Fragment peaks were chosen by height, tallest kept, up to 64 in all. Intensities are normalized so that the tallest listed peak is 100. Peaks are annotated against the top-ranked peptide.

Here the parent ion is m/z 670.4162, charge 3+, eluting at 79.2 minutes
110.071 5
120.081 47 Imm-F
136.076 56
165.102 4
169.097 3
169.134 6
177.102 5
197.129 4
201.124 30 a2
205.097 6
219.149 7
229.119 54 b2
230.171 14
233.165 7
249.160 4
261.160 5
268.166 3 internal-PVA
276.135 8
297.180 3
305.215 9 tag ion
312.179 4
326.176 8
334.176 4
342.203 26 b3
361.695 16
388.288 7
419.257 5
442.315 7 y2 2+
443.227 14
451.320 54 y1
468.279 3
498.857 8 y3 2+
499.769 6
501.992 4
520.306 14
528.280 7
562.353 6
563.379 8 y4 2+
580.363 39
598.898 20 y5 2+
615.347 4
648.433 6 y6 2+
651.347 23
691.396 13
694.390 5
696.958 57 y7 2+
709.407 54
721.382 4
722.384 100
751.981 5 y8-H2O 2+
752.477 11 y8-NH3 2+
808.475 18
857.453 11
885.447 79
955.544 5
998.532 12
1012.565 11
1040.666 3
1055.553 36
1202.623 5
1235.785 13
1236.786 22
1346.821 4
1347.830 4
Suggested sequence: DLLFQPVAELK(tmtpro)K(tmtpro)
Estimated probability: 99%
Modifications: a TMTpro tag on K11 and a TMTpro tag on K12 | Precursor error: +2.5 ppm | Matched intensity: 33% | Protein: ATP-dependent 6-phosphofructokinase, platelet type (Pfkp, Q9WUA3) | Residues: 725-736 | Organism: Mus musculus | Measured neutral mass: 2008.227 Da | Residues whose order the peaks leave open: D1-L2, F4-Q5

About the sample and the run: Source species: Mus musculus. The digest was prepared with trypsin. MS2 spectra: HCD, acquired on Orbitrap Fusion Lumos.